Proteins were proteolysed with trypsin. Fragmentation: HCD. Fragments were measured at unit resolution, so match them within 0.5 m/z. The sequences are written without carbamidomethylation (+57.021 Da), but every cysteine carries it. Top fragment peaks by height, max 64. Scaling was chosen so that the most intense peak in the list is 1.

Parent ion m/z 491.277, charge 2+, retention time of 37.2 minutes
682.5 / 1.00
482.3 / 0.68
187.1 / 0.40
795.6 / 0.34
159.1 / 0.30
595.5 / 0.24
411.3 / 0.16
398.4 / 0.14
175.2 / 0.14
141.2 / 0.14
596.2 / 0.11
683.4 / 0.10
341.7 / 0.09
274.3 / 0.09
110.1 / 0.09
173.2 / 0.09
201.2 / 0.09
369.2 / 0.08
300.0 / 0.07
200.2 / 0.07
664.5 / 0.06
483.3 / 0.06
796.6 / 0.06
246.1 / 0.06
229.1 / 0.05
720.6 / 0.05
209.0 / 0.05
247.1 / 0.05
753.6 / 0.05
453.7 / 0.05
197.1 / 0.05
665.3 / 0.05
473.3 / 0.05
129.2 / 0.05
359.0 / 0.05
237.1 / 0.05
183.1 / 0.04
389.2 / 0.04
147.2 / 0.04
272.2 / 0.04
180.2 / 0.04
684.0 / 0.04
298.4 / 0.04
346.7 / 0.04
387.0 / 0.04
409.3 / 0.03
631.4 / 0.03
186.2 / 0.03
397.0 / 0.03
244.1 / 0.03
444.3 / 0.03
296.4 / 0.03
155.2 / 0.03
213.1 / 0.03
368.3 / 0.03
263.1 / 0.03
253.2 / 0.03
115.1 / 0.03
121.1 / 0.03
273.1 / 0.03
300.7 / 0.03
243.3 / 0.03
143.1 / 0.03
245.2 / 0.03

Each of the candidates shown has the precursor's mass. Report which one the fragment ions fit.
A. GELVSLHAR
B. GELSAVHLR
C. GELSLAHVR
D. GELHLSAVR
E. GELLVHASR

C, peptide GELSLAHVR. How many b and y ions match? 9 for A, 11 for B, 13 for C, 9 for D and 8 for E.

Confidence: very strong, 99%
Ion assignments:
mz,ion
175.2,y1
274.3,y2
411.3,y3
595.5,y5
682.5,y6
341.7,y6(2+)
795.6,y7
398.4,y7(2+)
187.1,b2
664.5,y6-18
369.2,b4-18
159.1,a2
272.2,a3
110.1,imm H
683.4,y6 13C
796.6,y7 13C